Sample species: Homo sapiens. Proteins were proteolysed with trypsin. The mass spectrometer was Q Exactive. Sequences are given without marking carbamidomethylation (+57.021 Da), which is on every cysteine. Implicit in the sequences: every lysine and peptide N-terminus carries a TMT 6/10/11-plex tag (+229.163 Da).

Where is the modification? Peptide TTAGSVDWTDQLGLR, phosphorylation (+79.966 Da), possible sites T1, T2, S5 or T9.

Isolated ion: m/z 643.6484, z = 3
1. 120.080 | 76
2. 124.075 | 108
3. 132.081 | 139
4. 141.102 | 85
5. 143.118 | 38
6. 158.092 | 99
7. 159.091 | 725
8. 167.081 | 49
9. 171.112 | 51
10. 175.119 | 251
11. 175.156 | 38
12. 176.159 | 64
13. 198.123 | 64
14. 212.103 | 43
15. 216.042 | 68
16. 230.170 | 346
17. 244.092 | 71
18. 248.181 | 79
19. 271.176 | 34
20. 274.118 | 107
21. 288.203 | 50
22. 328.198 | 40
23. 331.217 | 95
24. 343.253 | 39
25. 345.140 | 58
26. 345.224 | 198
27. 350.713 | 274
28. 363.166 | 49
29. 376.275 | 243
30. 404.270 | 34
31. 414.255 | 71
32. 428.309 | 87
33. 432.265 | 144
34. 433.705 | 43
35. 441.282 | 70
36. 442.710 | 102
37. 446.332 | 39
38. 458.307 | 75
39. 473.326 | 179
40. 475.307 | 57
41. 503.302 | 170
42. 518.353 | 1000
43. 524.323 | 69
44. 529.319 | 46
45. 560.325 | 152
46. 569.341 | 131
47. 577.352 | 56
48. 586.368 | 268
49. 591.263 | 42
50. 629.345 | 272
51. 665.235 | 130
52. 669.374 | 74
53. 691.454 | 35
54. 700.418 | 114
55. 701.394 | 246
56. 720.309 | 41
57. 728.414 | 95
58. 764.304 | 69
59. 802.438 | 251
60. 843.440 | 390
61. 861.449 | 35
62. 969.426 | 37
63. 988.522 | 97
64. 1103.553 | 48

The signal assigned to b2 at 432.265, b3 at 503.302 and b4 at 560.325 is compatible with S5 and not with T2. b2 at 432.265, b3 at 503.302 and b4 at 560.325 will fit S5 but will not fit T1. A fit to y7 at 802.438, y8 at 988.522 and y9 at 1103.553 is obtained with S5 and not with T9. The modification is placed on S5, which gives TTAGS[+79.9663]VDWTDQLGLR.

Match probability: 99%
What each peak is:
ion	m/z
y1	175.119
y2	288.203
y3	345.224
y4	458.307
y5	586.368
y6	701.394
y7	802.438
y8	988.522
y9	1103.553
b1	331.217
b2	432.265
b3	503.302
b4	560.325
y1-NH3	158.092
y2-NH3	271.176
y3-NH3	328.198
y4-NH3	441.282
y5-NH3	569.341
b2-H2O	414.255
b5-H3PO4	629.345
b6-H3PO4	728.414
b7-H3PO4	843.440
a2	404.270
a3	475.307
internal-LG-CO	143.118
internal-LG	171.112
internal-DQ	244.092
internal-TDQ	345.140
W immonium	159.091
cleaved tag	230.170